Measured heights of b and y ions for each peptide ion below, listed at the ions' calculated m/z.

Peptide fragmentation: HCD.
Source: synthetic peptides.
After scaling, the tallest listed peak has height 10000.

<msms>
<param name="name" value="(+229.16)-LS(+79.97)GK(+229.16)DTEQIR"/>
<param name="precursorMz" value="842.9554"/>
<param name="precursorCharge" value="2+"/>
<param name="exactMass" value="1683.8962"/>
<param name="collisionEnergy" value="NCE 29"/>
<m_z>175.12 288.20 343.25 416.26 510.25 545.30 588.33 646.35 671.83 755.90 1039.56 1175.66</m_z>
<abundance>4500 800 2500 2800 1100 900 2900 10000 1000 1100 1100 3101</abundance>
<ion>"y1" "y2" "b1" "y3" "b2" "y4" "y8++" "y5" "y9++" "b9++" "b5" "y8"</ion>
</msms>

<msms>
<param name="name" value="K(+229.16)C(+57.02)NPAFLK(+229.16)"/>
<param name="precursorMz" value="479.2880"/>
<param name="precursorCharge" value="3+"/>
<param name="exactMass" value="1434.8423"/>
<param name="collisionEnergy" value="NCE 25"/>
<m_z>316.67 318.72 365.20 376.28 400.72 402.76 459.78 489.36 518.30 530.79 632.34 636.43 707.47 800.43 804.52 947.50</m_z>
<abundance>1600 600 3000 5801 1600 2400 100 5601 3601 300 7998 10000 1300 1000 1100 100</abundance>
<ion>"b3++" "y3++" "b4++" "y1" "b5++" "y5++" "y6++" "y2" "b2" "b7++" "b3" "y3" "y4" "b5" "y5" "b6"</ion>
</msms>

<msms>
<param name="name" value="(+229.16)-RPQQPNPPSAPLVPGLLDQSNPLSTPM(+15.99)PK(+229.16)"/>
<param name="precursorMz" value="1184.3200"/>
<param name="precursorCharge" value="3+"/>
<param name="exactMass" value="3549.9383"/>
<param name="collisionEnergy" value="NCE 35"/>
<m_z>310.69 359.21 376.28 386.27 409.74 473.33 475.77 524.30 558.32 572.82 611.38 616.34 620.36 651.86 700.39 717.42 739.44 756.93 780.40 806.46 818.46 836.49 854.99 883.50 905.50 940.04 950.54 970.52 996.58 1018.58 1047.59 1054.10 1115.63 1118.13 1161.64 1218.66 1229.68 1231.67 1302.71 1316.71 1444.77 1512.85 1559.79 1611.92 1672.88 1940.04</m_z>
<abundance>100 800 1000 1600 200 10000 1100 1400 500 400 400 1600 500 4800 1700 7402 1700 7100 200 4600 1600 200 200 800 2100 700 5200 400 200 500 400 800 3000 400 400 900 600 800 2800 400 200 1300 300 5698 200 200</abundance>
<ion>"y3++" "y4++" "y1" "b1" "y5++" "y2" "b6++" "b7++" "y8++" "b8++" "b3" "b9++" "y3" "b10++" "b11++" "y4" "b4" "b12++" "y12++" "b13++" "y5" "b5" "b14++" "b15++" "y6" "b16++" "b6" "y16++" "b17++" "y7" "b7" "b18++" "y8" "b19++" "b20++" "b21++" "y9" "b9" "b10" "y10" "y11" "b12" "y12" "b13" "y13" "y16"</ion>
</msms>

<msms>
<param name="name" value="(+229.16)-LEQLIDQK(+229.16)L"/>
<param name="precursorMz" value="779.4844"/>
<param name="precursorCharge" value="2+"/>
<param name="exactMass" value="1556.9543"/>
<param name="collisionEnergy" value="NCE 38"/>
<m_z>343.25 472.30 489.36 600.36 617.42 713.44 713.94 732.45 826.52 845.53 941.55 958.61 1069.61 1086.67 1215.71</m_z>
<abundance>6602 7500 2700 6802 10000 5601 2400 4299 2700 3000 6802 1801 1600 1700 1700</abundance>
<ion>"b1" "b2" "y2" "b3" "y3" "b4" "b8++" "y4" "b5" "y5" "b6" "y6" "b7" "y7" "y8"</ion>
</msms>

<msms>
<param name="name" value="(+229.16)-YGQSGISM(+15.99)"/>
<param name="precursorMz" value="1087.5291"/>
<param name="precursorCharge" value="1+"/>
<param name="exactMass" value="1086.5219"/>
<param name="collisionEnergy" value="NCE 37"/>
<m_z>166.05 253.09 393.23 450.26 578.31 665.35 722.37 835.45 922.48</m_z>
<abundance>200 600 4900 4500 6699 4500 10000 3899 1700</abundance>
<ion>"y1" "y2" "b1" "b2" "b3" "b4" "b5" "b6" "b7"</ion>
</msms>

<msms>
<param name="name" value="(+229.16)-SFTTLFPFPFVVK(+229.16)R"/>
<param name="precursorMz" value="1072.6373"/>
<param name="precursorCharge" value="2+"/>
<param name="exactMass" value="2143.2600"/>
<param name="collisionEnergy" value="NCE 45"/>
<m_z>175.12 317.20 464.27 532.38 565.32 631.45 666.37 730.51 779.45 926.52 974.63 1121.70 1218.76 1365.82 1478.91 1579.96</m_z>
<abundance>3601 10000 6802 900 8398 600 9902 500 3999 1801 1899 500 3201 1000 400 400</abundance>
<ion>"y1" "b1" "b2" "y2" "b3" "y3" "b4" "y4" "b5" "b6" "y6" "y7" "y8" "y9" "y10" "y11"</ion>
</msms>

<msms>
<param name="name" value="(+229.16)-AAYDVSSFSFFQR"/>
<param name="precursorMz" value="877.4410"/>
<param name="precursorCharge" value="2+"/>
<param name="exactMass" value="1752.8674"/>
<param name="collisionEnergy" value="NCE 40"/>
<m_z>175.12 301.21 303.18 372.24 450.25 535.31 597.31 650.33 684.35 749.40 831.41 836.44 918.45 923.47 1005.48 1070.54 1104.55 1157.57 1219.57 1382.64 1453.67</m_z>
<abundance>4800 5801 800 3999 700 1600 700 10000 700 2300 500 1899 600 1500 1000 500 3401 700 600 500 500</abundance>
<ion>"y1" "b1" "y2" "b2" "y3" "b3" "y4" "b4" "y5" "b5" "y6" "b6" "y7" "b7" "y8" "b8" "y9" "b9" "y10" "y11" "y12"</ion>
</msms>

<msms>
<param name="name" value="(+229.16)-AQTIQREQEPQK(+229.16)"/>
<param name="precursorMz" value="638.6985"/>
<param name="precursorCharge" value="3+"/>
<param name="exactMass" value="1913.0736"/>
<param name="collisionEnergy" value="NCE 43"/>
<m_z>301.21 376.28 429.27 464.28 504.33 528.80 530.31 572.32 592.83 601.39 636.35 657.35 692.89 705.88 730.43 769.91 771.46 807.44 858.49 987.53 1313.70</m_z>
<abundance>3401 5698 2900 1000 1899 500 5098 400 1100 10000 400 1801 400 400 1000 600 1500 500 700 600 300</abundance>
<ion>"b1" "y1" "b2" "b6++" "y2" "b7++" "b3" "y7++" "b8++" "y3" "y8++" "b9++" "y9++" "b10++" "y4" "b11++" "b5" "y11++" "y5" "y6" "b9"</ion>
</msms>

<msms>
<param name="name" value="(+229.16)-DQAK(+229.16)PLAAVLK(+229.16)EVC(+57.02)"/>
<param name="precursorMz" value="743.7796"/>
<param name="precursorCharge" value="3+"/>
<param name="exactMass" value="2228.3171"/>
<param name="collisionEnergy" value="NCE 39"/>
<m_z>179.05 345.20 451.28 473.26 499.81 544.29 556.35 591.87 627.38 676.92 733.46 764.42 877.50 879.04 901.55 943.07 976.57 1047.61 1118.64 1253.76 1328.78</m_z>
<abundance>4600 10000 9902 4800 3000 3799 9302 9302 9502 7798 3601 3000 3401 1300 2200 1100 2100 3000 1500 1801 3301</abundance>
<ion>"y1" "b1" "b4++" "b2" "b5++" "b3" "b6++" "b7++" "b8++" "b9++" "b10++" "y4" "y5" "y12++" "b4" "y13++" "y6" "y7" "y8" "b8" "y10"</ion>
</msms>

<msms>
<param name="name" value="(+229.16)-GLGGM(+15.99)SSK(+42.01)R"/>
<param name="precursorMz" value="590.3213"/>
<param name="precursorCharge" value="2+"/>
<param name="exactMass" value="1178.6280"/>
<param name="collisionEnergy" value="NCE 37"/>
<m_z>175.12 287.19 345.22 400.28 432.26 457.30 503.27 514.32 519.29 661.35 835.42</m_z>
<abundance>10000 4199 1300 2900 3401 1100 700 2500 2600 800 1200</abundance>
<ion>"y1" "b1" "y2" "b2" "y3" "b3" "b8++" "b4" "y4" "b5" "b7"</ion>
</msms>

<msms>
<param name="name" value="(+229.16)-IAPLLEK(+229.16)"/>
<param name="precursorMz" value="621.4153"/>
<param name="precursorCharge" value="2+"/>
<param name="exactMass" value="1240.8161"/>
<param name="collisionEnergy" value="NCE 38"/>
<m_z>343.25 376.28 414.29 414.77 450.29 505.32 511.34 618.40 624.43 731.49 737.51 828.54 866.55 899.58</m_z>
<abundance>10000 5898 9800 400 200 3201 400 3201 1700 1200 1300 10000 1400 6299</abundance>
<ion>"b1" "y1" "b2" "y5++" "y6++" "y2" "b3" "y3" "b4" "y4" "b5" "y5" "b6" "y6"</ion>
</msms>